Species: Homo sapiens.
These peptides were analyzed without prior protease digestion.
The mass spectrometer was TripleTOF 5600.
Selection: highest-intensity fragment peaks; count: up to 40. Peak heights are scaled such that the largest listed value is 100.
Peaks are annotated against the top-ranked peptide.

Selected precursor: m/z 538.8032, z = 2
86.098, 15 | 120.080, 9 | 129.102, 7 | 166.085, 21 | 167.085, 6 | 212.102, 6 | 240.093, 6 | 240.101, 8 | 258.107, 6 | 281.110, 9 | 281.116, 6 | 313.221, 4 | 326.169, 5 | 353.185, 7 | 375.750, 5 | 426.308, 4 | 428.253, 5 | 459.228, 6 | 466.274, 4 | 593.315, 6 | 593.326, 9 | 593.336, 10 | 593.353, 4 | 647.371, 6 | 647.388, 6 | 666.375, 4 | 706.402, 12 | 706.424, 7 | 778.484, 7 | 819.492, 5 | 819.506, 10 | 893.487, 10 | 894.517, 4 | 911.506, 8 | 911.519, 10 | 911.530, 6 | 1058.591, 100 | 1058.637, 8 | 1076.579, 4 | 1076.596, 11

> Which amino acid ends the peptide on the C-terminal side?
It is phenylalanine (F).

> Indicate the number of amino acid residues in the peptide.
It has 9 residues.

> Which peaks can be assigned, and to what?
166.085 -> y1, 281.116 -> y2, 593.326 -> y5, 706.402 -> y6, 819.492 -> y7, 258.107 -> b2, 911.519 -> b8, 240.093 -> b2-H2O, 353.185 -> b3-H2O, 666.375 -> b6-NH3, 778.484 -> b7-H2O, 1076.596 -> p, 313.221 -> internal LKA, 426.308 -> internal ILKA, 86.098 -> Imm-L/I, 120.080 -> Imm-F

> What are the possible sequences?
QEILKALDF
Match probability: 99%

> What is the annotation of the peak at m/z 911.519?
The signal at m/z 911.519 is annotated b8: the first 8 residues (QEILKALD), charge 1+.